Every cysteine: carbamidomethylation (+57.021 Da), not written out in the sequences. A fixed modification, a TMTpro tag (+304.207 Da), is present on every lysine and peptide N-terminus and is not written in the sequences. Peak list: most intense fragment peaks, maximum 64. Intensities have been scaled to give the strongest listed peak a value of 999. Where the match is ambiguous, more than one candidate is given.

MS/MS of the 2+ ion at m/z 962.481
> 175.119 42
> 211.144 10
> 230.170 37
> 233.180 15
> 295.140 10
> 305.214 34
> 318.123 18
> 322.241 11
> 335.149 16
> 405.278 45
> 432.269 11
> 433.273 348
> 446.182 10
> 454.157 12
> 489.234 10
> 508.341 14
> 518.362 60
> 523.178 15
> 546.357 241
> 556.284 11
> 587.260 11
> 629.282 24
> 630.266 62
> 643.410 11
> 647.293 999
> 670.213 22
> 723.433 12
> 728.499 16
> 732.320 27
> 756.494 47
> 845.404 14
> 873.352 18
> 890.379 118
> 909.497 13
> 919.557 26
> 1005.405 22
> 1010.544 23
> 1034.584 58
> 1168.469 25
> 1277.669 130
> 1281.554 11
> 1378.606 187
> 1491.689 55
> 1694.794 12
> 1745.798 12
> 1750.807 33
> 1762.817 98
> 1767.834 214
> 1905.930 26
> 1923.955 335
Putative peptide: QLPLYDQDPSQCR - almost certain
Theoretical neutral mass: 1922.9481 Da
Share of listed intensity explained: 83%
Cleavages seen: 9 of 12
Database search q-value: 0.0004
Species: Python bivittatus
Measured neutral mass: 1922.947 Da
Identified fragments: 175.119 y1, 335.149 y2, 647.293 y5, 890.379 y7, 1005.405 y8, 1168.469 y9, 1281.554 y10, 1378.606 y11, 1491.689 y12, 433.273 b1, 546.357 b2, 643.410 b3, 756.494 b4, 919.557 b5, 1034.584 b6, 1277.669 b8, 318.123 y2-NH3, 446.182 y3-NH3, 629.282 y5-H2O, 630.266 y5-NH3, 873.352 y7-NH3, 405.278 a1, 518.362 a2, 728.499 a4, 1923.955 precursor, 211.144 int. LP, 489.234 int. PLYD, 732.320 int. PLYDQD, 305.214 intact tag

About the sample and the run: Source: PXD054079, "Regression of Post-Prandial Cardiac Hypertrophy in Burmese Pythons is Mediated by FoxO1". Origin (species): Python bivittatus. Sample conditions: material: heart ventricle tissue; mixed: pooled feeding timepoints (TMT multiplex). Enzyme used for proteolysis: trypsin. Note that the instrument was Q Exactive HF-X. Multiply charged fragments may be listed at their singly charged m/z, since the data were charge-deconvoluted.